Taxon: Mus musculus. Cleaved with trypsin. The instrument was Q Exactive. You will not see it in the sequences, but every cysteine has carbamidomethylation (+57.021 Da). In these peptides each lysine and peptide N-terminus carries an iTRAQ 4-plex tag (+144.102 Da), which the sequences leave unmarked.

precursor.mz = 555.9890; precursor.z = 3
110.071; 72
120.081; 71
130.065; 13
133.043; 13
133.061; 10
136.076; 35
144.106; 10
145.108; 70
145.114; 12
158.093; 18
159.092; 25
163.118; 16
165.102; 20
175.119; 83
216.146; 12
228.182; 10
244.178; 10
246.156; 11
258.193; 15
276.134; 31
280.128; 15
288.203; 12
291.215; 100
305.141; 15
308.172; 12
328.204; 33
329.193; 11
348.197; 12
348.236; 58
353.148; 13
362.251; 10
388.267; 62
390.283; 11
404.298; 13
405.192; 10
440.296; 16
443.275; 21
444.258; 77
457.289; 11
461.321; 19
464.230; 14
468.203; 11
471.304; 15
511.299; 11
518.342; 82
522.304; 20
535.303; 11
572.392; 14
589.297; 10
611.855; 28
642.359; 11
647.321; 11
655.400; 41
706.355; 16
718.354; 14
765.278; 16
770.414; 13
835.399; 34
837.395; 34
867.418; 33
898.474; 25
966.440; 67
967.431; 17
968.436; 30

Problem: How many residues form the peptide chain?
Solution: 14 residues long.

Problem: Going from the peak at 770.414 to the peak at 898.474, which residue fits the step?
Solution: The residue mass of glutamine (Q) is 128.059, which matches the gap of 128.060.

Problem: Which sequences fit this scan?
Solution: ALDPTAGQLHGLGK
Confidence: confident

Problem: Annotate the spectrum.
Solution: 110.07 (imm H) | 145.11 (whole tag) | 216.15 (b1) | 291.22 (y1) | 308.17 (internal LHG) | 328.20 (y5++) | 348.24 (y2) | 444.26 (b3) | 461.32 (y3) | 518.34 (y4) | 611.86 (y11++) | 642.36 (b5) | 655.40 (y5) | 770.41 (b7) | 898.47 (b8)

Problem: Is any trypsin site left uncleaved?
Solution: Zero missed sites.

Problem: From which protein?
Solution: Nuclear pore membrane glycoprotein 210 (Nup210, Q9QY81), residues 1259 to 1272.